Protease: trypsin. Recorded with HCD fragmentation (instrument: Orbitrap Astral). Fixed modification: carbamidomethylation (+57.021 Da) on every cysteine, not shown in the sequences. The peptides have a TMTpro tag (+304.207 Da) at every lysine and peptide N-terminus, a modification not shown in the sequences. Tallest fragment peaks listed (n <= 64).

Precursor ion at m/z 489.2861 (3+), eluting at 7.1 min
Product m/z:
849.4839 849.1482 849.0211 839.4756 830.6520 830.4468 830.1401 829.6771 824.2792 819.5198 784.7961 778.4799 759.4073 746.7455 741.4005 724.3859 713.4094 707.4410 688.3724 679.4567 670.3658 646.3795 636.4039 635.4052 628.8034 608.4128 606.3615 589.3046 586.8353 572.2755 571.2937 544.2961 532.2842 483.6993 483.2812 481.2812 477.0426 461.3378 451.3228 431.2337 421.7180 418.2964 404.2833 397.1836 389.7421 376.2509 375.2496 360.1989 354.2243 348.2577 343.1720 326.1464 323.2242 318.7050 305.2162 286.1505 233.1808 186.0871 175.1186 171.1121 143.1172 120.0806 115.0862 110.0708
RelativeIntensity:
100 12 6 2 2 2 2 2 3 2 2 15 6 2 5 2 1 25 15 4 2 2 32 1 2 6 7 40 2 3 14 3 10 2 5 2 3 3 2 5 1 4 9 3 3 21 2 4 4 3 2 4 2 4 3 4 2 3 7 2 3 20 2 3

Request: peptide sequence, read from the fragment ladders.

Precursor m/z 489.2861 at 3+ works out to 1464.836 Da neutral mass.

y series, C-terminal end first, starting from the mass of water plus a proton (19.018):
y1 175.1186: +156.1008 = R
y3 360.1989: +185.0803 = a gap consistent with A + N, or G + Q
y4 431.2337: +71.0348 = A
y5 532.2842: +101.0505 = T
y6 589.3046: +57.0204 = G
y7 688.3724: +99.0678 = V
y8 759.4073: +71.0349 = A
y9 830.4468: +71.0395 = A
Interval from the last y ion to the full peptide (MH+): 635.40 = a gap of unknown composition

b series, N-terminal residue first, counted from a proton (1.007):
b1 376.2509: +375.2436 = A with the terminal +304.21
b3 636.4039: +260.1530 = a gap consistent with F + L/I
b4 707.4410: +71.0371 = A
b5 778.4799: +71.0389 = A

Combined: A[260.1530 Da]AAVGTA[185.0803 Da]R. These steps give only the mass of each gap.

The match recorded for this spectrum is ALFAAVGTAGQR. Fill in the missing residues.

Gap 260.1530 -> LF (260.152)
Gap 185.0803 -> GQ (185.080)
Peptide mass: 1464.837 Da (calculated).

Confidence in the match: firm
Fragment ions:
175.1186: y1+
360.1989: y3+
431.2337: y4+
532.2842: y5+
589.3046: y6+
688.3724: y7+
759.4073: y8+
830.4468: y9+
376.2509: b1+
636.4039: b3+
707.4410: b4+
778.4799: b5+
286.1505: y2-NH3+
343.1720: y3-NH3+
571.2937: y6-H2O+
572.2755: y6-NH3+
670.3658: y7-H2O+
741.4005: y8-H2O+
348.2577: a1+
461.3378: a2+
608.4128: a3+
483.2812: parent-H2O+++
143.1172: int AV-CO
171.1121: int AV
186.0871: int GQ
120.0806: Imm-F
305.2162: cleaved tag